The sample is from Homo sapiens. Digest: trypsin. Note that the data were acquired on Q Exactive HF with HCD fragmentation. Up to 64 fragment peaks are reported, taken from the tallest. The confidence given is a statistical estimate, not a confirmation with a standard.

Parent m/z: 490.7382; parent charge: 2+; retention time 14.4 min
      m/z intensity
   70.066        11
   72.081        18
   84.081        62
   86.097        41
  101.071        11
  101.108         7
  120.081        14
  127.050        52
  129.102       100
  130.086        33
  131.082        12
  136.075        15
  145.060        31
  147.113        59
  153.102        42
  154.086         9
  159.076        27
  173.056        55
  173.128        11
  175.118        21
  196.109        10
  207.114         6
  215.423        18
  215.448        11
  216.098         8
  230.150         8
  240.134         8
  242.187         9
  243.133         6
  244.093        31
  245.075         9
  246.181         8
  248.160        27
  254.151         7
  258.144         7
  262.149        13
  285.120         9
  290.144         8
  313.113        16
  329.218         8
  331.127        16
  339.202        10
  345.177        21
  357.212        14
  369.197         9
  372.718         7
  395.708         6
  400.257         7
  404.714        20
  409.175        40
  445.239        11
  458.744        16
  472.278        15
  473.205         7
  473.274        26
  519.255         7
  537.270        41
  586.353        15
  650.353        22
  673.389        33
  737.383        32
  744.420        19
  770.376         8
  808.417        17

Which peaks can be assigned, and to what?
y1-H2O 129.102 | imm. K-NH3 84.081 | y1 147.113 | b2 173.056 | imm. L/I 86.097 | y4 537.270 | y3 409.175 | y1-NH3 130.086 | y6-CH4SO 673.389 | y6 737.383 | a2 145.060 | b3 244.093 | y4-CH4SO 473.274 | y5 650.353 | y3-CH4SO 345.177 | y7++ 404.714 | y7-CH4SO 744.420 | y7 808.417 | b4 331.127 | b4-H2O 313.113 | y5-CH4SO 586.353 | y6++ 369.197 | a3 216.098 | int(SLK) 329.218 | imm. K 101.108 | y4-H2O 519.255 | int(ASLK) 400.257 | y7-CH4SO++ 372.718 | y7-H2O++ 395.708

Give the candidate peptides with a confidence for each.
GDASLKM(ox)DK, secure

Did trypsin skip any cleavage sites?
The number of missed sites is 1: after K6.